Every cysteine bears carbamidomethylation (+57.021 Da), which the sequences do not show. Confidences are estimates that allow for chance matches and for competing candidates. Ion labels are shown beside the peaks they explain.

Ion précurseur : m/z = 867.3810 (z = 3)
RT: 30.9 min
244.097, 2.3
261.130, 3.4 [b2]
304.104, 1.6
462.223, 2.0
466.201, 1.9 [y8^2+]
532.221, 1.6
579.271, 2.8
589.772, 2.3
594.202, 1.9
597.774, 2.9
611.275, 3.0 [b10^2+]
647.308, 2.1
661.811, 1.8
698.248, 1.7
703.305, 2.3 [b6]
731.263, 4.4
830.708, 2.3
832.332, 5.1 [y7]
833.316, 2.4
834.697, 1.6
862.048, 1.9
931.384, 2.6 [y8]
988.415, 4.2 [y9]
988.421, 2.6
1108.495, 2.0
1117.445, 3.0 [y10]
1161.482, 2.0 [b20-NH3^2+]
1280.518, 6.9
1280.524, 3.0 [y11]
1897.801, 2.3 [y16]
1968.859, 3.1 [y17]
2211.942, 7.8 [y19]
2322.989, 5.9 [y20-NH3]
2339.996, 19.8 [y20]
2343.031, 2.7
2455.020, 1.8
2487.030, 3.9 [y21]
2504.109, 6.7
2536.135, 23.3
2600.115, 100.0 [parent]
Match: LM(+15.99)QDQAFHAYVYEGVTHDCGDK
Probability: 99%
Modifications: oxidation on M2
Elemental formula: C112H162N30O38S2
Precursor error: +4.0 ppm
Matched intensity: 68%
Backbone bonds with an ion: 11 of 21
Species: Caulobacter vibrioides
Precursor neutral mass: 2599.121 Da

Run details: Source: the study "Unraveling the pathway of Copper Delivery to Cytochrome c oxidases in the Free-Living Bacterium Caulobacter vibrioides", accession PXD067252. Derived from Caulobacter vibrioides NA1000. Recorded for this sample: strain: NA1000; material: whole cells. Peptides were generated by digestion with trypsin. What were the spectra measured on? timsTOF Pro.